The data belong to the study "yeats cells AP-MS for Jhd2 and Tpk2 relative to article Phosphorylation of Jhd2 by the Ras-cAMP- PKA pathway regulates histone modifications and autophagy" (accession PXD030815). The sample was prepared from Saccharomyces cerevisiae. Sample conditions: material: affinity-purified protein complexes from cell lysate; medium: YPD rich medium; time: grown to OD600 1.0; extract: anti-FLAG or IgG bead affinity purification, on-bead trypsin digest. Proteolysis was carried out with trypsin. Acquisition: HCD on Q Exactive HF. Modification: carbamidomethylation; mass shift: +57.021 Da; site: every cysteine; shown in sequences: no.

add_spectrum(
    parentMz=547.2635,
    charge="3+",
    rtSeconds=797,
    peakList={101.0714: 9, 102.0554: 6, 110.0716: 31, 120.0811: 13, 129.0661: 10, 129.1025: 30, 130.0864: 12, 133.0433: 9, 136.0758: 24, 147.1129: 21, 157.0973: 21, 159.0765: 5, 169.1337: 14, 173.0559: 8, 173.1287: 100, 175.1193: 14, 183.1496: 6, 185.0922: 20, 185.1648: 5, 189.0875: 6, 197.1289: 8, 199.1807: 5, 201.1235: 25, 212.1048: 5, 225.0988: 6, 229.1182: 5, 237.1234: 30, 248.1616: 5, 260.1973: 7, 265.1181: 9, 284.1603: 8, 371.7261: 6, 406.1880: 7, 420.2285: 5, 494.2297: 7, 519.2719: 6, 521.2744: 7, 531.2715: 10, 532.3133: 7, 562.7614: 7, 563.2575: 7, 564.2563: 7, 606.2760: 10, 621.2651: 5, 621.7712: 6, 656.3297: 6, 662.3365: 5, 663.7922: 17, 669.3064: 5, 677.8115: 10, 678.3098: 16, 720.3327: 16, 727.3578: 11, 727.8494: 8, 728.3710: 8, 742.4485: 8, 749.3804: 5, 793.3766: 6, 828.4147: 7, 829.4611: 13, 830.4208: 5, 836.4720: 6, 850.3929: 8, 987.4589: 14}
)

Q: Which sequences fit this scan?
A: SLIDSHHDDVTCIK, 99%

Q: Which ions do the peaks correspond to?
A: immonium H at 110.0716, y1-H2O at 129.1025, y1-NH3 at 130.0864, immonium C(cam) at 133.0433, y1 at 147.1129, a2 at 173.1287, b2 at 201.1235, y2 at 260.1973, y3 at 420.2285, y8^2 at 494.2297, y4 at 521.2744, y9^2 at 562.7614, y10^2 at 606.2760, y11^2 at 663.7922, y12^2 at 720.3327, y7 at 850.3929, y8 at 987.4589

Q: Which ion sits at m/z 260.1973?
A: At m/z 260.1973 the ion is y2, which denotes the last 2 residues (IK), charge 1+.